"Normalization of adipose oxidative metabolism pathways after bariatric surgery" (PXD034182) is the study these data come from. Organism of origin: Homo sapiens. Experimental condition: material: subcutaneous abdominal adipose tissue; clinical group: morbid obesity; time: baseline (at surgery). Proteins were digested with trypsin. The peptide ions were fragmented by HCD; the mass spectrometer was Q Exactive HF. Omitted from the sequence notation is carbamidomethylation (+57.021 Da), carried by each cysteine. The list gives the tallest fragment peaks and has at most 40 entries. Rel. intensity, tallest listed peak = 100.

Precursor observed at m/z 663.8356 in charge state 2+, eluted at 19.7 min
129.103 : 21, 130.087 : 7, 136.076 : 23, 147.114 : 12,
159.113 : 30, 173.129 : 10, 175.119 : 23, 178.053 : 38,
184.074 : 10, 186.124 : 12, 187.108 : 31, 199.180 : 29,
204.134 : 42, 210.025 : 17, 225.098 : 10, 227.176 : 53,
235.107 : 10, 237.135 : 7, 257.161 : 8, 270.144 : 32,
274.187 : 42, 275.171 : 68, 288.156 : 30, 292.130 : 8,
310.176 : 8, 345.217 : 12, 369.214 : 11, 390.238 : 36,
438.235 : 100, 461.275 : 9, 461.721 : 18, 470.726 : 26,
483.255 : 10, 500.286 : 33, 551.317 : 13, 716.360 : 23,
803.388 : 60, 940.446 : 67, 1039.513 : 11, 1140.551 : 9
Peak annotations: 175.119 -> y1 +R; 274.187 -> y2 +V; 500.286 -> y4 +PE; 716.360 -> y6 +SE; 803.388 -> y7 +S; 940.446 -> y8 +H; 470.726 -> y8++; 1039.513 -> y9 +V; 1140.551 -> y10 +T; 187.108 -> b2 +SV; 288.156 -> b3 +T; 257.161 -> y2-NH3; 483.255 -> y4-NH3; 461.721 -> y8-H2O++; 270.144 -> b3-H2O; 369.214 -> b4-H2O; 159.113 -> a2; 225.098 -> internal HS; 237.135 -> internal VH
Putative peptide: SVTVHSSEPEVR - high, 99%
PTMs: none; Molecular formula: C55H91N17O21; Precursor mass error: -0.7 ppm; Matched intensity: 47%; Bond coverage: 8 of 11; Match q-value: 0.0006; Protein match: Junctional adhesion molecule A (F11R, Q9Y624); Species: Homo sapiens; Peptide ends: one end was not made by the enzyme; Order not fixed by the main ion series: S1-V2, S7-E8, P9-E10